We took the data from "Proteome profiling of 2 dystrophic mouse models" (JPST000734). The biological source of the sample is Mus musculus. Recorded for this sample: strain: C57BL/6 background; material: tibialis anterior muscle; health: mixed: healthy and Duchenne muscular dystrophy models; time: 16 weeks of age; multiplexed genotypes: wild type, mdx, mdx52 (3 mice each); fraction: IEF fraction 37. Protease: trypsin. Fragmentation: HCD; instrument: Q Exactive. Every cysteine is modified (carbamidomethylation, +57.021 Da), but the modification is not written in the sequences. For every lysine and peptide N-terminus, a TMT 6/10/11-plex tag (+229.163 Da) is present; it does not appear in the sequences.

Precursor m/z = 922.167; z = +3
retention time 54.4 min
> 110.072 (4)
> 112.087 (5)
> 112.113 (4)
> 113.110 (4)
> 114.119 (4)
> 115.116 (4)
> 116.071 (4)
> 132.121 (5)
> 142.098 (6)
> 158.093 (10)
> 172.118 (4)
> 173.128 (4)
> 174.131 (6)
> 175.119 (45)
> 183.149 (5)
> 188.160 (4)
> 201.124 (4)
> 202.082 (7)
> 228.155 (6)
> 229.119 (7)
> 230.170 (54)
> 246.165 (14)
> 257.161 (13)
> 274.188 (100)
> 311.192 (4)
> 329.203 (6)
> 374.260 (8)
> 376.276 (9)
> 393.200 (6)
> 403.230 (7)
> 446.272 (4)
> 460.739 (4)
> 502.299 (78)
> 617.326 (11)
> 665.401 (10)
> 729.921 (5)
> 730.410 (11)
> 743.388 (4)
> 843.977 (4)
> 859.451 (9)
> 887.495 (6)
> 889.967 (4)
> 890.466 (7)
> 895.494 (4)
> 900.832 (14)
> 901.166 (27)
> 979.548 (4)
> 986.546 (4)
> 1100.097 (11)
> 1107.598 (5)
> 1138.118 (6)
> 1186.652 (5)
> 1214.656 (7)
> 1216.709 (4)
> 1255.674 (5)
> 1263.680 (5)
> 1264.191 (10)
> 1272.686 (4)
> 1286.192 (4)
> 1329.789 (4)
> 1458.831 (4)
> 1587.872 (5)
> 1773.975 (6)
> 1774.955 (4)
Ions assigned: 175.119 [y1 +R], 274.188 [y2 +V], 403.230 [y3 +E], 502.299 [y4 +V], 617.326 [y5 +D], 730.410 [y6 +I], 859.451 [y7 +E], 1216.709 [y8 +K], 1329.789 [y9 +L], 665.401 [y9^2+], 1458.831 [y10 +E], 729.921 [y10^2+], 1587.872 [y11 +E], 843.977 [y12^2+ +V], 1773.975 [y13 +S], 887.495 [y13^2+], 979.548 [y15^2+ +LA], 1186.652 [y19^2+], 393.200 [b1 +M[+31.9898]], 158.093 [y1-17], 257.161 [y2-17], 201.124 [int. VE-28], 202.082 [int. NS], 229.119 [int. VE], 112.087 [immonium R-17], 230.170 [tag ion]
Proposed sequence: M[+31.9898]VNSNLASVEELKEIDVEVR
Confidence: high, 90%
Not ruled out: n/a
Modifications: dioxidation on M1
Chemical formula: C112[13C]8H204N28[15N]2O41S
Theoretical neutral mass: 2763.4730 Da
Protein: Pyruvate dehydrogenase E1 component subunit alpha, somatic form, mitochondrial (Pdha1, P35486)
Location: 324-343
Neutral mass: 2763.479 Da